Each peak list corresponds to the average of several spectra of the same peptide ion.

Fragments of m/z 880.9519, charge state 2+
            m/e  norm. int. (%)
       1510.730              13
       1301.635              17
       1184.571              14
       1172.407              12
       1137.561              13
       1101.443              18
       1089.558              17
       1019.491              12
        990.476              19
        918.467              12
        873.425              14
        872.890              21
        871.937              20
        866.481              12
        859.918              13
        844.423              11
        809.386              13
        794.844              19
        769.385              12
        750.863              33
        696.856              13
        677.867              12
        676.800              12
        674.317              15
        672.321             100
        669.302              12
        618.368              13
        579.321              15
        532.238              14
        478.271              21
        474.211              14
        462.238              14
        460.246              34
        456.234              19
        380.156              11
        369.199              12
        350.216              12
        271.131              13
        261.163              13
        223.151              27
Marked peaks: 460.246 y4, 672.321 y6 +PN[+0.9840], 918.467 y8 +FV, 1019.491 y9 +T, 1510.730 y13, 350.216 b3 +HIV, 478.271 b4 +Q, 579.321 b5 +T, 1089.558 b9, 1301.635 b11 +PN[+0.9840], 223.151 a2, 871.937 precursor-18^2
What it could be: {"HIVQTYTFVPN[+0.9840]GDLR": "near certain, 99%"}
Modified residues: deamidation on N11
Formula: C80H121N21O24
Monoisotopic mass: 1759.8893 Da
Bond coverage: 8 of 14
Order not shown by the fragments: H1-I2, F8-V9, P10-N11, G12-R15

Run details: This sample is of Zea mays origin. Fragmentation: CID.